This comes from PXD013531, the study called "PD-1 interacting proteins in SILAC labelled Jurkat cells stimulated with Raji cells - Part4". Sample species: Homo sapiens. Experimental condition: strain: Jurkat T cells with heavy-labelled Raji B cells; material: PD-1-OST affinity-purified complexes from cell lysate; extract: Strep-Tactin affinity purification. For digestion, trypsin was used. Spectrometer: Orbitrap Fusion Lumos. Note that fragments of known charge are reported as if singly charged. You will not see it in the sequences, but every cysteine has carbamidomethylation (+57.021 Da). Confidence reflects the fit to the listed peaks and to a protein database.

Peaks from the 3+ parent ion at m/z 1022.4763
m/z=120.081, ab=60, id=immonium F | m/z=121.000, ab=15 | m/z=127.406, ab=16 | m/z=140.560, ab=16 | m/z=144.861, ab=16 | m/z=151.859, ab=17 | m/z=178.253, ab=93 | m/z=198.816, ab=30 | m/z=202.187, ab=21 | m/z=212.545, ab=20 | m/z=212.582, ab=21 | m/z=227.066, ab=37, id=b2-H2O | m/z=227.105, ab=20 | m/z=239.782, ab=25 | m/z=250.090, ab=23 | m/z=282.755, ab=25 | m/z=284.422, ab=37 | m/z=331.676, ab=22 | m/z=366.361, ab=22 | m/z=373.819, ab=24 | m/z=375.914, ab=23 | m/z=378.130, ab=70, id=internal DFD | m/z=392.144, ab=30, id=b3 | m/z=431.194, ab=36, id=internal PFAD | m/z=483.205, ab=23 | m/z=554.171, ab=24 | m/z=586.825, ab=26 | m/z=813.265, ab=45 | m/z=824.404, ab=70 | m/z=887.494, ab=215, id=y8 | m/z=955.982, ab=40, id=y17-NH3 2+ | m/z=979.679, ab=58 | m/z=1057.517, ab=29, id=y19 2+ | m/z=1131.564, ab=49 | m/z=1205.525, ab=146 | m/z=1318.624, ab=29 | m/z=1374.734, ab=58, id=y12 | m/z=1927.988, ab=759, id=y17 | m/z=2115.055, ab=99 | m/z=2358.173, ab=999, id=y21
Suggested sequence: [Acetyl]-SDFDSNPFADPDLNNPFKDPSVTQVTR
Posterior probability: 0.60
Runners-up: none found
Observed mass: 3064.407 Da